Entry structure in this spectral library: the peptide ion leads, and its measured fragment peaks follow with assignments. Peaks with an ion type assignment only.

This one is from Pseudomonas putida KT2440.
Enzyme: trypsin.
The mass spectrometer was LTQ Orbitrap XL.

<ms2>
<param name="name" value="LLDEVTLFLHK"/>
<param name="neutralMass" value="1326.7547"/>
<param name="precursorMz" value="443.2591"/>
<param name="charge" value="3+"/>
<mz>110.071 120.081 129.102 130.086 147.113 199.180 201.122 217.081 229.118 245.076 266.162 284.170 344.142 358.161 397.255 657.406 758.452 857.515</mz>
<relInt>61 35 34 6 25 98 23 43 22 100 20 62 6 15 6 26 69 6</relInt>
<annotation>"imm(H)" "imm(F)" "y1-18" "y1-17" "y1" "a2" "int(VT)" "int(DE-28)" "int(LD)" "int(DE)" "y2-18" "y2" "int(DEV)" "int(LDE)" "y3" "y5" "y6" "y7"</annotation>
</ms2>
How sure: very strong